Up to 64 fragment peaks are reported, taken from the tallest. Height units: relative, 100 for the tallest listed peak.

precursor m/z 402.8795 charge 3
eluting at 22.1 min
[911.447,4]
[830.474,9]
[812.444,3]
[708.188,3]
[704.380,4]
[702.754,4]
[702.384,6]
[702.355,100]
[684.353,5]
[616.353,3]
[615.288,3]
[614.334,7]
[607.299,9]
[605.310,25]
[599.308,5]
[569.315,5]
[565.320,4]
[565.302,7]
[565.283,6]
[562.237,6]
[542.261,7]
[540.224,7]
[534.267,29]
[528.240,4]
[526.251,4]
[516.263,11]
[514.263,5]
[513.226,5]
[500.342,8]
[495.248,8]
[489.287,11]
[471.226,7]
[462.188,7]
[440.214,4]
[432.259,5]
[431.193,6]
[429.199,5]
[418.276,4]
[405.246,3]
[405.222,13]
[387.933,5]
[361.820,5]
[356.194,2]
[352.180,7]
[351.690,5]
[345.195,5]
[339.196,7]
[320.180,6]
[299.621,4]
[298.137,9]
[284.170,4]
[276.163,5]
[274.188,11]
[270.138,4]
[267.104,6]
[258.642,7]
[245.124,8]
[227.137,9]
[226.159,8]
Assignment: NVYKPAEMVR
Confidence: firm
Chemical formula: C53H87N15O15S
Error: -5.0 ppm
Intensity explained: 44%
Cleavages seen: 5 of 9
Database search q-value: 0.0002
Taxon: Caulobacter vibrioides
Precursor neutral mass: 1205.617 Da
Stretches of unproven order: N1-K4, V9-R10
Annotated peaks:
y2 274.188
y3 405.222
y4 534.267
y5 605.310
y6 702.355
y6++ 351.690
y4-H2O 516.263
y6-H2O 684.353
y7-H2O 812.444
int(PAE) 298.137
int(AEMV) 431.193

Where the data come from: Biological source: Caulobacter vibrioides NA1000. Experimental condition: strain: NA1000; material: whole cells. enzyme=trypsin. The mass spectrometer used for acquisition was timsTOF Pro.